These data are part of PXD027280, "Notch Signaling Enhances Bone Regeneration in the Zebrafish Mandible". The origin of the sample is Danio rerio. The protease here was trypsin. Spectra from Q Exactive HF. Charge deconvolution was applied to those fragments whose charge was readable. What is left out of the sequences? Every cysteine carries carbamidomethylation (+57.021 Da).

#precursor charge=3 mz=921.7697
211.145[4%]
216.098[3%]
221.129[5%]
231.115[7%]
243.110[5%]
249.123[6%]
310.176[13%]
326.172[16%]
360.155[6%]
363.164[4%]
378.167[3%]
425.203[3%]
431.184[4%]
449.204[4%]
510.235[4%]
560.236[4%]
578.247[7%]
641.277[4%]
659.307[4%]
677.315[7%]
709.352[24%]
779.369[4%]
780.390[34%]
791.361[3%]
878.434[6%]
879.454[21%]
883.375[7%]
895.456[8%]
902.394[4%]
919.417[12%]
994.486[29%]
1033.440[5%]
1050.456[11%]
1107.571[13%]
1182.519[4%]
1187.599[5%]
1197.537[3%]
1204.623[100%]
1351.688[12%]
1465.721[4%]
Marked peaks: 310.18 y2 +YK; 425.20 y3 +D; 709.35 y6 +GNL; 780.39 y7 +A; 879.45 y8 +V; 994.49 y9 +D; 1107.57 y10 +L; 1204.62 y11 +P; 1351.69 y12 +F; 1465.72 y13 +N; 249.12 b2 +FT; 378.17 b3 +E; 449.20 b4 +A; 578.25 b5 +E; 677.32 b6 +V; 791.36 b7 +N; 919.42 b8 +Q; 1050.46 b9 +M; 1197.54 b10 +F; 1187.60 y11-NH3; 231.12 b2-H2O; 360.16 b3-H2O; 560.24 b5-H2O; 659.31 b6-H2O; 902.39 b8-NH3; 1033.44 b9-NH3; 221.13 a2; 211.15 internal-PL; 216.10 internal-TN; 243.11 internal-NQ; 326.17 internal-PLD; 363.16 internal-FTN; 510.24 internal-FTNF
Potential peptides:
1) FTEAEVNQMFTNFPLDVAGNLDYK: very high, 99%
Chemical formula: C125H183N29O40S; Monoisotopic mass: 2762.2898 Da; Precursor error: -0.9 ppm; Matched intensity: 91%; Backbone bonds with an ion: 19 of 23; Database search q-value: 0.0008; Protein match: Myosin regulatory light chain 10 (myl10, Q567X8); Position in protein: 129-152; Taxon: Danio rerio; Neutral mass: 2762.287 Da